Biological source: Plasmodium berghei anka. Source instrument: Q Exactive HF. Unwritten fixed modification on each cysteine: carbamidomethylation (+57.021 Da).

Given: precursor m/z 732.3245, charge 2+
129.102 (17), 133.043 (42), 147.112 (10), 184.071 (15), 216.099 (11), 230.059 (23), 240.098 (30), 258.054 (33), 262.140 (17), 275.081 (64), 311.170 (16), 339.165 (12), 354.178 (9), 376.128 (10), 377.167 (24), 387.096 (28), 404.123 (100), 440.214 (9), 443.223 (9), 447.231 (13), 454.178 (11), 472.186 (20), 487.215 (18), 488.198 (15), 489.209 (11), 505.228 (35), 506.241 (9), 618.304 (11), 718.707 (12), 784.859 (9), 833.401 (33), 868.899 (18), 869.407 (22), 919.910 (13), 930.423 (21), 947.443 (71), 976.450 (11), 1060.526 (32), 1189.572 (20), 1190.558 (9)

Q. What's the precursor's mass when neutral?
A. Using (m/z − 1.00728) × 2, the mass is 1462.634 Da.

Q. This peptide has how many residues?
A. Length: 12 residues.

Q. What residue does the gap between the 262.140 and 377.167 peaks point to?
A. The match is aspartate (D): gap 115.027, residue mass 115.027.

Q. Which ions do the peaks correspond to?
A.
| m/z | ion |
|---|---|
| 147.112 | y_1 |
| 262.140 | y_2 |
| 377.167 | y_3 |
| 505.228 | y_4 |
| 618.304 | y_5 |
| 833.401 | y_7 |
| 947.443 | y_8 |
| 1060.526 | y_9 |
| 1189.572 | y_10 |
| 275.081 | b_2 |
| 404.123 | b_3 |
| 129.102 | y_1-H2O |
| 487.215 | y_4-H2O |
| 488.198 | y_4-NH3 |
| 930.423 | y_8-NH3 |
| 258.054 | b_2-NH3 |
| 387.096 | b_3-NH3 |
| 133.043 | a_1 |
| 376.128 | a_3 |
| 216.099 | internal-NT |
| 443.223 | internal-INTN |
| 1190.558 | y_10 isotope |

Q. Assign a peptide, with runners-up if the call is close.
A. CNEINTNIQDDK
Est. probability: 0.99
Alternatives: none

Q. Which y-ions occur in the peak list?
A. y1, y2, y3, y4, y5, y7, y8, y9 and y10.

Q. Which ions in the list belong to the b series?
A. b2 and b3.